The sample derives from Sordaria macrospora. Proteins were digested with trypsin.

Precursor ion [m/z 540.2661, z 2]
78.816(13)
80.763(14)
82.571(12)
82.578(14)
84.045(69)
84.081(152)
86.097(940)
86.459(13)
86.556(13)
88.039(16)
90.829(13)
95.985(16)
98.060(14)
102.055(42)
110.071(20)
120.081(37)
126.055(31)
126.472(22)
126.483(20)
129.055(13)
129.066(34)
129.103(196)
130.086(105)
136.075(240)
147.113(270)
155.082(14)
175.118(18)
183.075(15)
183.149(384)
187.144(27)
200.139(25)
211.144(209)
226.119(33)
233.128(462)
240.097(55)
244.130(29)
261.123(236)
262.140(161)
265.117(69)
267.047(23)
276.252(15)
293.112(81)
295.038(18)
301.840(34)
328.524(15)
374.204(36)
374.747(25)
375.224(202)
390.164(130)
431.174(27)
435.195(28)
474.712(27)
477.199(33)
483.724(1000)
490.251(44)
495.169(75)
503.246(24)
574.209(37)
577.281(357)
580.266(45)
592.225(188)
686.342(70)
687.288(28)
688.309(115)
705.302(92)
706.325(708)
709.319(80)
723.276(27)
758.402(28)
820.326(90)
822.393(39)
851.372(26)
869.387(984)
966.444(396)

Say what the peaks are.
  147.113 y1 +K
  262.140 y2 +D
  375.224 y3 +I
  490.251 y4 +D
  577.281 y5 +S
  706.325 y6 +E
  869.387 y7 +Y
  435.195 y7 2+
  966.444 y8 +P
  483.724 y8 2+
  211.144 b2 +LP
  374.204 b3 +Y
  503.246 b4 +E
  705.302 b6 +SD
  129.103 y1-H2O
  130.086 y1-NH3
  244.130 y2-H2O
  688.309 y6-H2O
  851.372 y7-H2O
  183.149 a2
  233.128 internal PY-CO
  261.123 internal PY
  265.117 internal YE-CO
  293.112 internal YE
  390.164 internal PYE
  431.174 internal SDID
  477.199 internal PYES
  495.169 internal YESD
  592.225 internal PYESD
  84.045 imm E-H2O
  84.081 imm K-NH3
  86.097 imm L/I
  88.039 imm D
  102.055 imm E
  136.075 imm Y

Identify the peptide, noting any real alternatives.
LPYESDIDK (high, 99%)

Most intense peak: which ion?
m/z 483.724 is y8 2+: the last 8 residues (PYESDIDK), charge 2+.